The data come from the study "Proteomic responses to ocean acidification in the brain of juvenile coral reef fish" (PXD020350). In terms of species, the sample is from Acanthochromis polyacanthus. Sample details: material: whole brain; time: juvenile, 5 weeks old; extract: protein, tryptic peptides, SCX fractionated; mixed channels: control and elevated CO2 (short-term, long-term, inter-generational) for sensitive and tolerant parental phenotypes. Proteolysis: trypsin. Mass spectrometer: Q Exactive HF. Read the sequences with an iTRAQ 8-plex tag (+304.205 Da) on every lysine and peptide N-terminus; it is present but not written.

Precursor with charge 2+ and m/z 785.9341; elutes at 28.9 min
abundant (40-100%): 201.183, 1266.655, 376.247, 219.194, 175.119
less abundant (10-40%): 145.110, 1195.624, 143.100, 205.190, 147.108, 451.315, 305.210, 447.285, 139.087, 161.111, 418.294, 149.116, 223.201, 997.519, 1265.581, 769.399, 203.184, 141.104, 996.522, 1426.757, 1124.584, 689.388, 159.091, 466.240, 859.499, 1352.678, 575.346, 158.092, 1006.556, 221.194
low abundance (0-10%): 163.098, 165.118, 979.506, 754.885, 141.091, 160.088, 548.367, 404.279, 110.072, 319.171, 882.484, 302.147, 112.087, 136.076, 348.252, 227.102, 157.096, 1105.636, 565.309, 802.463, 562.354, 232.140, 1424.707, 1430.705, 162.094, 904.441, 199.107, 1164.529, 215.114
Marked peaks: 175.119 [y1 +R], 232.140 [y2 +G], 319.171 [y3 +S], 466.240 [y4 +F], 565.309 [y5 +V], 769.399 [y7 +GF], 882.484 [y8 +L], 996.522 [y9 +N], 1124.584 [y10 +Q], 1195.624 [y11 +A], 376.247 [b1 +A], 447.285 [b2 +A], 575.346 [b3 +Q], 689.388 [b4 +N], 802.463 [b5 +L], 859.499 [b6 +G], 1006.556 [b7 +F], 1105.636 [b8 +V], 158.092 [y1-NH3], 215.114 [y2-NH3], 302.147 [y3-NH3], 979.506 [y9-NH3], 348.252 [a1], 112.087 [imm. R-NH3], 997.519 [y9 13C]
Ranking:
#1 AAQNLGFVFSGR: high
Calculated mass: 1569.8570 Da; Precursor error: -2.2 ppm; Share of listed intensity explained: 34%